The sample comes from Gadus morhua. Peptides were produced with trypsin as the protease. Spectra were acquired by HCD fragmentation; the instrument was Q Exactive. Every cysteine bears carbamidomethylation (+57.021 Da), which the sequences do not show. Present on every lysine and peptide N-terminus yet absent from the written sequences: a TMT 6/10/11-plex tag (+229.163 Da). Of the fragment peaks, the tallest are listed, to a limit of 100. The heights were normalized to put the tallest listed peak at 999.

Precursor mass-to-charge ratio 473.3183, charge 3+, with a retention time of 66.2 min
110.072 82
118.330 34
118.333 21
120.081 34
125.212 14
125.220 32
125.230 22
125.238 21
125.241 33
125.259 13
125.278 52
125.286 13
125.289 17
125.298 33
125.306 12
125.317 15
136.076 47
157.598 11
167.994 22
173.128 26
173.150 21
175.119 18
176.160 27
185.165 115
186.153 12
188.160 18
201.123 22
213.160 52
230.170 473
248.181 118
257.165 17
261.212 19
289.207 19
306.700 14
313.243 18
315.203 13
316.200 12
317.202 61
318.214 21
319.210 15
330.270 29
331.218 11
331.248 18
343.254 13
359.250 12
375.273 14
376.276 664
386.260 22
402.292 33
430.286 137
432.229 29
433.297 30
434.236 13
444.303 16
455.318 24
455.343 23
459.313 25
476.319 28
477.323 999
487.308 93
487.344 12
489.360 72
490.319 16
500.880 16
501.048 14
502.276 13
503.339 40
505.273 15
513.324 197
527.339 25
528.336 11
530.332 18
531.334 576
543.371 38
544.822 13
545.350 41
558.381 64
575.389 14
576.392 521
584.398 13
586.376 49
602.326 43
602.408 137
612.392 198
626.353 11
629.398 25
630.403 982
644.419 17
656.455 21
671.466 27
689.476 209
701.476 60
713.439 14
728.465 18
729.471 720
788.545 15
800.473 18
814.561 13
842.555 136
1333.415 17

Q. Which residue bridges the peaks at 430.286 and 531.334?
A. They sit 101.048 apart, and that matches threonine (T) (residue mass 101.048).

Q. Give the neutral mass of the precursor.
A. (m/z − 1.00728) × 3 = 1416.933 Da.

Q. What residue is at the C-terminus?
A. Lysine, K.

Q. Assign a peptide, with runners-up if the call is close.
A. SLTVVLVTK
Est. probability: 99%

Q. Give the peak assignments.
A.
  173.128 int(TV-CO)
  185.165 int(VL-CO)
  201.123 int(TV)
  213.160 int(VL)
  230.170 tag ion
  289.207 a1
  317.202 b1
  359.250 y1-NH3
  376.276 y1
  386.260 y5-NH3++
  402.292 a2
  430.286 b2
  459.313 y2-H2O
  477.323 y2
  503.339 a3
  513.324 b3-H2O
  531.334 b3
  558.381 y3-H2O
  576.392 y3
  602.408 a4
  612.392 b4-H2O
  630.403 b4
  671.466 y4-H2O
  689.476 y4
  701.476 a5
  729.471 b5
  788.545 y5
  814.561 a6
  842.555 b6

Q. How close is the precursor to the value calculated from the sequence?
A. Error +0.7 ppm vs. calculated m/z 473.3180.

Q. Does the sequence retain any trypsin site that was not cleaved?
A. No site was missed.